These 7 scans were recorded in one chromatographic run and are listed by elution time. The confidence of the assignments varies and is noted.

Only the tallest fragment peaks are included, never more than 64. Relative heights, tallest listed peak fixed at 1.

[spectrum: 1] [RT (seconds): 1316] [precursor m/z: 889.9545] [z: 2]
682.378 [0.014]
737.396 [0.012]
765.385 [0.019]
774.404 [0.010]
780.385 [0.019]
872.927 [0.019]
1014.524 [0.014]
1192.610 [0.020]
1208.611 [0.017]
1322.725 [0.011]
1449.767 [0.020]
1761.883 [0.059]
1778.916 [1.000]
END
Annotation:
737.396  a7
765.385  b7
1014.524  y11
1208.611  y13
1449.767  y15
1778.916  parent
Sequence: EAEKLGHGVNNAAGQVGK
Confidence: low, 60%
Also possible: something else [low, 40%]

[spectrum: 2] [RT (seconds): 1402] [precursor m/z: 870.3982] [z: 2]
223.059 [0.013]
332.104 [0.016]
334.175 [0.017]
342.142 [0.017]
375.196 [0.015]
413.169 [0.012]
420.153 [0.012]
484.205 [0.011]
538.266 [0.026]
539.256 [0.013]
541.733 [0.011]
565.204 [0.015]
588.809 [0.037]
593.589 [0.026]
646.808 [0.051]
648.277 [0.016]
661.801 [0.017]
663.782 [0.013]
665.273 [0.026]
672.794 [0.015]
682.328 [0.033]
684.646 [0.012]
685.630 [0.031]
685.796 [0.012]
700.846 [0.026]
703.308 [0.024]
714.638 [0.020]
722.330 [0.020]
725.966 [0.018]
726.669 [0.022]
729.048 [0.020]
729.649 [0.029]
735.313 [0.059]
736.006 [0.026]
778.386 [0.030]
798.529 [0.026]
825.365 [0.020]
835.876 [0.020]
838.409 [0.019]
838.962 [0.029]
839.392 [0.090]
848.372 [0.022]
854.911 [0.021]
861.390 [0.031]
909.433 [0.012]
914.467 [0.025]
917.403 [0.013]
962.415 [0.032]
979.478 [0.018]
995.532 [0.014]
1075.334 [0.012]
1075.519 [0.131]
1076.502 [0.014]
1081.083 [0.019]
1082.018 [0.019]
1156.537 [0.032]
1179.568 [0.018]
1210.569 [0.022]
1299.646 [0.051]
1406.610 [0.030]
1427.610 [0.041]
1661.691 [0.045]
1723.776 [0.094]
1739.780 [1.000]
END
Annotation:
334.175  b3
375.196  y3
538.266  y9²⁺
665.273  b6
778.386  y6
861.390  parent-H2O²⁺
914.467  y8-CH4SO
962.415  b9
1075.519  y9
1406.610  y12
1739.780  parent
Sequence: AYVDDTPAEQM[+15.9949]KAER
Confidence: fairly high, 90%
Also possible: n/a

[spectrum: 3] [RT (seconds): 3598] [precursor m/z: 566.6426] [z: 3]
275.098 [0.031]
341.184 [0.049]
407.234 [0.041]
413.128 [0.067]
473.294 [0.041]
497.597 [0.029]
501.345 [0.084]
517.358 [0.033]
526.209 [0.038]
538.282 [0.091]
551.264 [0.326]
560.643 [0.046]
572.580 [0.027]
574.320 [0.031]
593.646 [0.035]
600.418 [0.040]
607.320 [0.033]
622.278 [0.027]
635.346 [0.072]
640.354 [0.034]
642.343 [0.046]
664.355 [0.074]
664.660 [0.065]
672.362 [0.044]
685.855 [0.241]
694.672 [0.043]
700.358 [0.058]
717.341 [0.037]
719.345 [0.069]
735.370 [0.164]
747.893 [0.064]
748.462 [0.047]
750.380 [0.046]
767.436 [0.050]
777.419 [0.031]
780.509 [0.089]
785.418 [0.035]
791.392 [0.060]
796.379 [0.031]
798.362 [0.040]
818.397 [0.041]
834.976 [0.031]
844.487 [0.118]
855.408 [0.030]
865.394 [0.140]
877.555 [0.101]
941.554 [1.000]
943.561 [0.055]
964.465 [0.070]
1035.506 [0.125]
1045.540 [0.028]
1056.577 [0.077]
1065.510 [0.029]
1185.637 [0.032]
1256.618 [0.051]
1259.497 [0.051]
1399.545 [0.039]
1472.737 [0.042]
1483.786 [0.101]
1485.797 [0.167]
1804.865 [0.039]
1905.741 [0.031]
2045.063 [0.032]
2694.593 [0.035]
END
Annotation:
501.345  y4
560.643  parent-H2O³⁺
600.418  y5
642.343  b6
685.855  y12²⁺
780.509  y7-CH4SO
877.555  y8-CH4SO
941.554  y8
1056.577  y9
1185.637  y10
1483.786  y13
Sequence: TLINAEDPPM[+15.9949]VVVRK
Confidence: high, 99%
Also possible: n/a

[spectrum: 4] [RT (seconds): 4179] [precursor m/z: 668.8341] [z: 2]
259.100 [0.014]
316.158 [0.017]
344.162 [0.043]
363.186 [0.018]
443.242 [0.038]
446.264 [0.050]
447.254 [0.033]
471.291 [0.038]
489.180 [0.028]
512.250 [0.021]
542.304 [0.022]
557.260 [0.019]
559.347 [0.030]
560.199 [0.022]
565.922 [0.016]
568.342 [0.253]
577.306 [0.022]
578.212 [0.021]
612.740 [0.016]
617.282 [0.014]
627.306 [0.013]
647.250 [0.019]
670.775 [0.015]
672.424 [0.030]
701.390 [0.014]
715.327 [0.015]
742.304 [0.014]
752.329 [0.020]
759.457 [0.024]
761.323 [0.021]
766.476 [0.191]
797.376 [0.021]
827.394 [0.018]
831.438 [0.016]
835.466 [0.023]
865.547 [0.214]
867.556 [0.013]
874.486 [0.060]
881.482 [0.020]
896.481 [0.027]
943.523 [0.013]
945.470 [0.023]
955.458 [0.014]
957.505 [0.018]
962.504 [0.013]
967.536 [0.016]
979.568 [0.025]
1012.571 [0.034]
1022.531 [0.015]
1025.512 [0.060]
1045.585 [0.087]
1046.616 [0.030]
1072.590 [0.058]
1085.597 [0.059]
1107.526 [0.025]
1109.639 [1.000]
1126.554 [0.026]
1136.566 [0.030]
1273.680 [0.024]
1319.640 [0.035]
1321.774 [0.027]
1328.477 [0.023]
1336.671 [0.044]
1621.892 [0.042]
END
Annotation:
446.264  y4
559.347  y5
560.199  b5-H2O
578.212  b5
672.424  y6
759.457  y7
874.486  y8
1126.554  b11-CH4SO
1136.566  y10
1336.671  parent
Sequence: SLDM[+15.9949]DSIIAEVK
Confidence: fairly high, 90%
Also possible: n/a
Probable co-eluting peptide: EVPM[+15.9949]VVVPPVGAK [z=2] - y5 471.291, y6 568.342, y8 766.476, y9 865.547, y11 1109.639

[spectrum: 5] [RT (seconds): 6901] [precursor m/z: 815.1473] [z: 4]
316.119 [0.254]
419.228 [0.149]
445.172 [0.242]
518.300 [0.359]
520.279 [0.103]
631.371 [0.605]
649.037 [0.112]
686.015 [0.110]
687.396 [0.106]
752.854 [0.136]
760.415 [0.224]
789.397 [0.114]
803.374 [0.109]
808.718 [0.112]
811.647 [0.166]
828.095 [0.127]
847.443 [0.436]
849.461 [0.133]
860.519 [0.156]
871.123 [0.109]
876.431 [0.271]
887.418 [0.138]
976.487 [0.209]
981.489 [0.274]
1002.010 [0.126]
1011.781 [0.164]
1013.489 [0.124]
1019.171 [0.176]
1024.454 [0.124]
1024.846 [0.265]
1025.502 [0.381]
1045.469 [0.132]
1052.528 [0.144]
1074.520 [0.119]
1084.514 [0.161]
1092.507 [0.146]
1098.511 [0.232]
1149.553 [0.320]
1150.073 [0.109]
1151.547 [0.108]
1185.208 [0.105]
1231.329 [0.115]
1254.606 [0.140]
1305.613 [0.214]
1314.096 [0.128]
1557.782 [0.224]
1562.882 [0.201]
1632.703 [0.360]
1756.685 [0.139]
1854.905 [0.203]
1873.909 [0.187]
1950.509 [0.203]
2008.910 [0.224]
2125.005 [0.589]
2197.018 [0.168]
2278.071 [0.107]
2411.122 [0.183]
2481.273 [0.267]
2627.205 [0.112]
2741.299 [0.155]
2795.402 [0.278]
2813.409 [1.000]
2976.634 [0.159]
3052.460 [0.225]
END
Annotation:
316.119  b3
419.228  y4
445.172  internal EEW
518.300  y5
631.371  y6
760.415  y7
847.443  y8
981.489  y25³⁺
1002.010  y18²⁺
1052.528  y19²⁺
1098.511  b18²⁺
1314.096  b22²⁺
2008.910  b16-NH3
2125.005  b17
2411.122  b20
2627.205  b22
2795.402  y24-H2O
2813.409  y24
Sequence: DAEEWFFTKTEELNREVATNSELVQSGK
Confidence: fairly high, 90%
Also possible: n/a

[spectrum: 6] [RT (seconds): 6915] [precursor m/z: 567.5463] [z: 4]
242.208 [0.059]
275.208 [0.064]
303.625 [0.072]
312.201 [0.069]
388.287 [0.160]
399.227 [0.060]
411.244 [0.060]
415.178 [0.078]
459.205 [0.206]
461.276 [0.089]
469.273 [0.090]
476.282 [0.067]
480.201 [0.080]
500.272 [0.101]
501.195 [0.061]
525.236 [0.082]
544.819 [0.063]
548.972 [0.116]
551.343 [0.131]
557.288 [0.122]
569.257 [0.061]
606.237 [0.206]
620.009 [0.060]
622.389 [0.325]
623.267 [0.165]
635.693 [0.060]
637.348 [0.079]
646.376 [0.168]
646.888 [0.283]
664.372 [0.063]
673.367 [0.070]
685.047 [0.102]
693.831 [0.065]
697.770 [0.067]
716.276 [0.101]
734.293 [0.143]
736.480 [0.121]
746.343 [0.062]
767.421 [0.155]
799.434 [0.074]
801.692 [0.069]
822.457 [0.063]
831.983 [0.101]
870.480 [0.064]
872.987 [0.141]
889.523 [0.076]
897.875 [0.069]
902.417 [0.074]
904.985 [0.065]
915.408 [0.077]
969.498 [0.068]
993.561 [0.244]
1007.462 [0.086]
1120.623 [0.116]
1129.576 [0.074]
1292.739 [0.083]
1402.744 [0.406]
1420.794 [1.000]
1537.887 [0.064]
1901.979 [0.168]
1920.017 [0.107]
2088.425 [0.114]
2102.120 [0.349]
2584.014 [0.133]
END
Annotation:
275.208  y2
388.287  y3
459.205  b4
476.282  internal AYLK
551.343  y4
606.237  b5
622.389  y5
646.376  y11²⁺
693.831  b12-NH3²⁺
716.276  b6-H2O
734.293  b6
822.457  y14-H2O²⁺
872.987  y15-CH4SO²⁺
904.985  y15²⁺
969.498  y16²⁺
993.561  y8
1420.794  y12
1920.017  y16-H2O
2102.120  y18-CH4SO
Sequence: TDLEM[+15.9949]QIEGLKEELAYLKK
Confidence: high, 99%
Also possible: n/a

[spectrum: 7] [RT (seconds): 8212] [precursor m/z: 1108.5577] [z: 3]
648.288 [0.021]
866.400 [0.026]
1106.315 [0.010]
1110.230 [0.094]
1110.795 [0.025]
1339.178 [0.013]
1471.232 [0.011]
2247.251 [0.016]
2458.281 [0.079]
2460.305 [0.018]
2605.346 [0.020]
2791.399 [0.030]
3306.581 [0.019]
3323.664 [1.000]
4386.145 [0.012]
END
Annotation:
648.288  b7
866.400  b9
2458.281  y22
2605.346  y23
2791.399  y25
3323.664  parent
Sequence: GAGTVFDAFPDQVAIQLNDTHPALAIPELM[+15.9949]R
Confidence: low, 60%
Also possible: something else [low, 40%]

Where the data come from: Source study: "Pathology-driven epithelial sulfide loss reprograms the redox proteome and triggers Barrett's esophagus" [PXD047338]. The sample analysed here came from Homo sapiens. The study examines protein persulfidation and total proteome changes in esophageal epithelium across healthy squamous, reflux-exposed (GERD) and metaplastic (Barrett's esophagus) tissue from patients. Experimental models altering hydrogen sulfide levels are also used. Recorded for this sample: material: esophageal biopsy. The protein sample was treated with trypsin for digestion. Measurements were performed with timsTOF Pro 2 as the instrument.